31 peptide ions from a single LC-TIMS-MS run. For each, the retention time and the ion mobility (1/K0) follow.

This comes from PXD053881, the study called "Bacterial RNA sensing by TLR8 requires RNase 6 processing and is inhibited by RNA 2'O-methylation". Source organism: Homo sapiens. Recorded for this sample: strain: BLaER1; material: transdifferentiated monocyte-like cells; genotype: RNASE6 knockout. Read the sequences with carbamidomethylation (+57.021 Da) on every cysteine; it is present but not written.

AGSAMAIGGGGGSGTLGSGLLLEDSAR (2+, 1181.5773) RT 74.1 min; 1/K0 = 1.245
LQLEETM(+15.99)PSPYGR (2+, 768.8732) RT 39.7 min; 1/K0 = 1.015
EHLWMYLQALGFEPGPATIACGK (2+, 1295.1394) RT 87.1 min; 1/K0 = 1.339
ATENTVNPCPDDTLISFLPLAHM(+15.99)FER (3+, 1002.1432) RT 88.8 min; 1/K0 = 1.031
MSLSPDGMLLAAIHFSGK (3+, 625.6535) RT 87.8 min; 1/K0 = 0.944
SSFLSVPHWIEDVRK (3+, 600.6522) RT 70.3 min; 1/K0 = 0.846
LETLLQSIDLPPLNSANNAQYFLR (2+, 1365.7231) RT 91.4 min; 1/K0 = 1.394
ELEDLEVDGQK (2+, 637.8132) RT 34.9 min; 1/K0 = 0.923
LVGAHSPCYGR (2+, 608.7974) RT 10.3 min; 1/K0 = 0.903
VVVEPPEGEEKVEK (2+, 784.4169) RT 21.9 min; 1/K0 = 1.047
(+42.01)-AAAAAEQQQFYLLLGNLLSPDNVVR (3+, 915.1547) RT 95.4 min; 1/K0 = 1.121
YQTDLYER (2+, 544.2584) RT 21.7 min; 1/K0 = 0.870
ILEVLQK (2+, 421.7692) RT 36.6 min; 1/K0 = 0.770
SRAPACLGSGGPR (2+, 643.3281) RT 14.0 min; 1/K0 = 0.923
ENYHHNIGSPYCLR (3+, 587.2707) RT 22.6 min; 1/K0 = 0.848
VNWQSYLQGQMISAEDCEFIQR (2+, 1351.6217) RT 86.3 min; 1/K0 = 1.344
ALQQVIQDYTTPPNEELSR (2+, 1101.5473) RT 70.8 min; 1/K0 = 1.193
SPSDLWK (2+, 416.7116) RT 28.2 min; 1/K0 = 0.729
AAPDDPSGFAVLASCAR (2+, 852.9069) RT 65.1 min; 1/K0 = 1.059
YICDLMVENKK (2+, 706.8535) RT 32.9 min; 1/K0 = 1.007
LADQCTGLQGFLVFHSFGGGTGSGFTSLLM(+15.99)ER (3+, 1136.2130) RT 89.8 min; 1/K0 = 1.103
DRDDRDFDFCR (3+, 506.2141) RT 24.3 min; 1/K0 = 0.785
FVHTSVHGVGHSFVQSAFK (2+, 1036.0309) RT 36.7 min; 1/K0 = 1.304
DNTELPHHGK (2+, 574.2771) RT 3.0 min; 1/K0 = 0.846
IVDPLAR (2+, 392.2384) RT 32.8 min; 1/K0 = 0.755
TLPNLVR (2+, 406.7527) RT 32.5 min; 1/K0 = 0.762
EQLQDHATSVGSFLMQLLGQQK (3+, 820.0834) RT 90.6 min; 1/K0 = 0.941
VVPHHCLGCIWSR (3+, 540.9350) RT 31.0 min; 1/K0 = 0.796
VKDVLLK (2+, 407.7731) RT 12.0 min; 1/K0 = 0.753
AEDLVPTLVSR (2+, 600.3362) RT 57.2 min; 1/K0 = 0.895
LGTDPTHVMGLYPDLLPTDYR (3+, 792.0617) RT 82.9 min; 1/K0 = 0.910